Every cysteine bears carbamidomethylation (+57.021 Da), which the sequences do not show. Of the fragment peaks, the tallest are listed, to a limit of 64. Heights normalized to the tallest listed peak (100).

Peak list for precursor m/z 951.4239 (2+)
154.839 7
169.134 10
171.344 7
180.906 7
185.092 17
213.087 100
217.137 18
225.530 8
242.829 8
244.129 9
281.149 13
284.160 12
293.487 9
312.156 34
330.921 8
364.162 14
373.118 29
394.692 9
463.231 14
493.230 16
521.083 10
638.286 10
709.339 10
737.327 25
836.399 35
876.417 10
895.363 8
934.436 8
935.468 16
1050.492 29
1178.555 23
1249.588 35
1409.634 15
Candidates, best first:
#1 IMEPEHVVDQACPDVY 0.99
Mods: only the fixed ones
Chemical formula: C82H124N20O28S2
Theoretical neutral mass: 1900.8335 Da
Explained intensity: 56%
Backbone bonds with an ion: 8 of 15
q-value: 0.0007
Protein match: Multifunctional procollagen lysine hydroxylase and glycosyltransferase (let-268, Q20679)
Position in protein: 543-558
Taxon: Caenorhabditis elegans
Measured neutral mass: 1900.833 Da
Interpreted peaks: b11 at 1249.588, b7 at 836.399, internal PDV at 312.156, internal CPD at 373.118, b9 at 1050.492, b6 at 737.327, b10 at 1178.555, a2 at 217.137, b8 at 935.468, y4 at 493.230, b12 at 1409.634, internal PEHV at 463.231, internal PEH at 364.162, y2 at 281.149, a6 at 709.339

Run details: Species of origin: Caenorhabditis elegans. Proteins were cut into peptides with chymotrypsin.